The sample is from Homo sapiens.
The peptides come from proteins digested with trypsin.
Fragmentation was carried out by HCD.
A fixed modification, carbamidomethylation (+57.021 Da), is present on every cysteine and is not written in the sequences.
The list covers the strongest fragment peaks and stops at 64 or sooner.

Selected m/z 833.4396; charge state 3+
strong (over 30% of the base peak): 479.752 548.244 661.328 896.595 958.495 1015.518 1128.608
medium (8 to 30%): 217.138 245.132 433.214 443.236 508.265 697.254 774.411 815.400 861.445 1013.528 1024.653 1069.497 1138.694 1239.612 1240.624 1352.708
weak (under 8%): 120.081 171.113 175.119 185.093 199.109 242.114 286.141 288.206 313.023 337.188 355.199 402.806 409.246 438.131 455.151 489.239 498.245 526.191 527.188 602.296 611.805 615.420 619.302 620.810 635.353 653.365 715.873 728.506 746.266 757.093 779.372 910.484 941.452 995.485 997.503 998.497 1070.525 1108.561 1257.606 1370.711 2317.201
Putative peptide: MLPTPIGTNSGTSLLGPSLLDGNSR [99%]
Modified residues: none
Calculated monoisotopic mass: 2497.2846 Da
Matched intensity: 68%
Residues whose order the peaks leave open: M1-L2, P3-T4, P5-I6, G7-S13, G22-S24
Ions assigned: 171.113 [int IG]; 175.119 [y_1]; 185.093 [int PS]; 199.109 [int PT]; 217.138 [a_2]; 242.114 [int GPS]; 245.132 [b_2]; 286.141 [int LDG]; 355.199 [int LGPS]; 409.246 [int LPTP]; 433.214 [y_4]; 443.236 [b_4]; 479.752 [y_9^2]; 508.265 [y_10^2]; 548.244 [y_5]; 635.353 [b_6-H2O]; 653.365 [b_6]; 661.328 [y_6]; 774.411 [y_7]; 861.445 [y_8]; 958.495 [y_9]; 995.485 [b_10-NH3]; 997.503 [y_10-H2O]; 998.497 [y_10-NH3]; 1015.518 [y_10]; 1128.608 [y_11]; 1239.612 [b_13-H2O]; 1257.606 [b_13]; 1370.711 [b_14]